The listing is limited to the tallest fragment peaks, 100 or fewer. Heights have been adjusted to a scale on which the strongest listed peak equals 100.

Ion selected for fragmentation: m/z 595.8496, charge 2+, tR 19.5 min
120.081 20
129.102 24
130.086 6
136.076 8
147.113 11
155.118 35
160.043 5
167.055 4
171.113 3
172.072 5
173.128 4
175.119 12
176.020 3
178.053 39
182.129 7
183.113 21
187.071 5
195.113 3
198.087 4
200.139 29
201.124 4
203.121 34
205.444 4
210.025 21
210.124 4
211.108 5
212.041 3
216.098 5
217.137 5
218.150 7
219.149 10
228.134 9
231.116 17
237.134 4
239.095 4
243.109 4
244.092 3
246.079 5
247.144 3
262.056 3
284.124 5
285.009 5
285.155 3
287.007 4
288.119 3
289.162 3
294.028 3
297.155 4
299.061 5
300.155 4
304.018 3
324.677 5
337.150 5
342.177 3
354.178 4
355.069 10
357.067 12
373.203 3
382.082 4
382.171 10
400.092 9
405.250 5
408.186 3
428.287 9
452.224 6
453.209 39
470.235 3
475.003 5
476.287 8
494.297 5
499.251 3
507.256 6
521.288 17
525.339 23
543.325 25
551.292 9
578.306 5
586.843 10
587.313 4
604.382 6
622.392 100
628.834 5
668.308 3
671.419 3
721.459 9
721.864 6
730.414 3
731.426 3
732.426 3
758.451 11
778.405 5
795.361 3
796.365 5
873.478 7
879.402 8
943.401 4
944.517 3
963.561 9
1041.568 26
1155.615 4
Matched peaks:
m/z 129.102: y1-H2O
m/z 130.086: y1-NH3
m/z 147.113: y1
m/z 200.139: a2
m/z 201.124: y2-NH3
m/z 210.124: b2-H2O
m/z 211.108: b2-NH3
m/z 218.150: y2
m/z 228.134: b2
m/z 243.109: int. GNA
m/z 285.155: b3
m/z 342.177: int. VGNA
m/z 382.171: b4-NH3
m/z 405.250: int. PPPL
m/z 428.287: y4
m/z 452.224: b5-H2O
m/z 453.209: b5-NH3
m/z 470.235: b5
m/z 476.287: int. PPPLA
m/z 525.339: y5
m/z 551.292: b6-H2O
m/z 586.843: p-H2O 2+
m/z 622.392: y6
m/z 721.459: y7
m/z 963.561: y10
Peptide call: QVGNAVPPPLAK - 99%
PTMs: none
Molecular formula: C54H91N15O15
Precursor mass error: +2.3 ppm
Explained intensity: 38%
Cleavages seen: 8 of 11
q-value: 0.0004
Source protein: DNA (cytosine-5)-methyltransferase 1 (DNMT1, P26358)
Protein positions: 1575-1586
Species: Homo sapiens
Measured neutral mass: 1189.685 Da
Order not fixed by the main ion series: Q1-V2, N4-A5, P9-L10

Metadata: Species of origin: Homo sapiens. Single oocytes lysed in RapiGest, reduced with DTT, alkylated with iodoacetamide, digested with trypsin, desalted on StageTips; label-free LC-MS/MS on a Q Exactive HF. Proteins were digested with trypsin. The instrument in this experiment was Q Exactive HF; ions were fragmented by HCD.